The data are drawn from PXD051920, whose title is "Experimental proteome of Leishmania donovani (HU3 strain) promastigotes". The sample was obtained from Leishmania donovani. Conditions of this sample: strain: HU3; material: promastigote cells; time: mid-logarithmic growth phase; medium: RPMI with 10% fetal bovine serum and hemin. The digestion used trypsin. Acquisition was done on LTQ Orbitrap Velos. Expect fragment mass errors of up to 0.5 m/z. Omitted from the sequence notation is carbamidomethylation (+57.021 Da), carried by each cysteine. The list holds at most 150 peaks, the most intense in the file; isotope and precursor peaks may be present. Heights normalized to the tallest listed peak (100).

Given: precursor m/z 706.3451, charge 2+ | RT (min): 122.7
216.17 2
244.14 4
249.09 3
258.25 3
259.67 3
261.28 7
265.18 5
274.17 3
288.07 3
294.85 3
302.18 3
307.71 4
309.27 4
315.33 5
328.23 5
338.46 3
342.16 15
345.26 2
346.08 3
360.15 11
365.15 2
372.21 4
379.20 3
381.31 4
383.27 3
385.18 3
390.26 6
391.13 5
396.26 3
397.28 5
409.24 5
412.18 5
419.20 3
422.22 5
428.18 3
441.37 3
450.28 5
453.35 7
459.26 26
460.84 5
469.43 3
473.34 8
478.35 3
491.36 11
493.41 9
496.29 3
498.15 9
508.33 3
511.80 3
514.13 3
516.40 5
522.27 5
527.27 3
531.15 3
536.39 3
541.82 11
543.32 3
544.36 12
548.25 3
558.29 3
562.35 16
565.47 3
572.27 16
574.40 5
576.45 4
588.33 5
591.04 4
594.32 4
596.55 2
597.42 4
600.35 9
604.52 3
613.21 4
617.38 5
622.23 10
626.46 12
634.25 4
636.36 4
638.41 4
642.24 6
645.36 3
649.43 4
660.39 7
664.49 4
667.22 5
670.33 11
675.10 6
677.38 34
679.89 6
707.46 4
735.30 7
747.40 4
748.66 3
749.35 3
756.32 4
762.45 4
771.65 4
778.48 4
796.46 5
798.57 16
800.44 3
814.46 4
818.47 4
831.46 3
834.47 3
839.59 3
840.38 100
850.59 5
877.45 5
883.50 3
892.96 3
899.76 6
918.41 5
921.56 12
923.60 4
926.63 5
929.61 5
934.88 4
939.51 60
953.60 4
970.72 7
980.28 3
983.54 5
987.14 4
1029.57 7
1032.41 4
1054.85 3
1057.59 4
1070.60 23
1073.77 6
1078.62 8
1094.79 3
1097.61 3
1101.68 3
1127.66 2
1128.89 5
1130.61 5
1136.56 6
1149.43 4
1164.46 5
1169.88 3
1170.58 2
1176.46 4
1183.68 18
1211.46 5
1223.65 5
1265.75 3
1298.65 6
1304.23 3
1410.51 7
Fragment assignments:
| m/z | ion |
|---|---|
| 390.26 | y3 +NEK |
| 491.36 | y4 +T |
| 562.35 | y5 +A |
| 677.38 | y6 +D |
| 840.38 | y7 +Y |
| 939.51 | y8 +V |
| 1070.60 | y9 +M |
| 1183.68 | y10 +L |
| 1298.65 | y11 +D |
| 342.16 | b3 +IDL |
| 572.27 | b5 +MV |
| 921.56 | b8 +YDA |
| 1136.56 | b10 +TN |
| 258.25 | y2-H2O |
| 372.21 | y3-H2O |
| 660.39 | y6-NH3 |
| 544.36 | a5 or y5-H2O |
ID: IDLMVYDATNEK
Estimated probability: 0.99
PTMs: none; Chemical formula: C61H98N14O22S; Precursor mass error: +3.9 ppm; Backbone bonds with an ion: 10 of 11; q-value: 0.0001